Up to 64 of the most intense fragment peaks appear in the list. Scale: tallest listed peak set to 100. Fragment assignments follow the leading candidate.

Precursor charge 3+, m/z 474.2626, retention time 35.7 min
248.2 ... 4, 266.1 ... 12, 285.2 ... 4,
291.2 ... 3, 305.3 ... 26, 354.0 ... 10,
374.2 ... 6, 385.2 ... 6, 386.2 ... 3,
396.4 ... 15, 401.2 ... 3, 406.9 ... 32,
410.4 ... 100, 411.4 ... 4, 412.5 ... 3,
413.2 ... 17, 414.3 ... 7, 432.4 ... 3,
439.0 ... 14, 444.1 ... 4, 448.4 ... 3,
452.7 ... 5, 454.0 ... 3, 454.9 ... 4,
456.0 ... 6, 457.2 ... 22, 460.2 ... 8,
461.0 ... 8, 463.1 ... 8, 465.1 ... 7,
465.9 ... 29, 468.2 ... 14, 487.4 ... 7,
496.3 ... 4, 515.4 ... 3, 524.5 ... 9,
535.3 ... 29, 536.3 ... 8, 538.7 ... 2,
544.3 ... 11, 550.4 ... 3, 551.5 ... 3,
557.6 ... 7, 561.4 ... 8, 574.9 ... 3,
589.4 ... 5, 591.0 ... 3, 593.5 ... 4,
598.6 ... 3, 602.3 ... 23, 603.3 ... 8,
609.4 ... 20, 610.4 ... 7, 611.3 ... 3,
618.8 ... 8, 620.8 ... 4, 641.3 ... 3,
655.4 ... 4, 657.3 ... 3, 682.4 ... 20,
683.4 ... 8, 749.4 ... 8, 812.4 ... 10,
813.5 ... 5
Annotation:
mz,ion
374.2,y3
487.4,y4
602.3,y5
812.4,y7
406.9,y7++
609.4,b5
305.3,b5++
354.0,b6++
410.4,b7++
524.5,b9++
603.3,y5 isotope
610.4,b5 isotope
813.5,y7 isotope
Match: LSRHDPIDLAQR [high, 99%]
Modifications: none; Chemical formula: C60H101N21O19; Theoretical neutral mass: 1419.7583 Da; Precursor error: +5.4 ppm; Share of listed intensity explained: 41%; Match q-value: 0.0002; Protein match: 1-(5-phosphoribosyl)-5-[(5-phosphoribosylamino)methylideneamino] imidazole-4-carboxamide isomerase (hisA, A0A1E7YMI9); Organism: Acidithiobacillus caldus; Precursor neutral mass: 1419.766 Da

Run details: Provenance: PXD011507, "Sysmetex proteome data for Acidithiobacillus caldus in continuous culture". Biological source: Acidithiobacillus caldus. Sample details: strain: DSM 8584; genome: GCF_000175575.2; setting: axenic continuous culture, 38 °C; medium: Mackintosh basal salt medium with 5 mM potassium tetrathionate, pH 2.0. Cleavage enzyme: trypsin. Run on LTQ Orbitrap Elite, fragmented with CID. The fragment scans are low resolution (about ±0.5 m/z).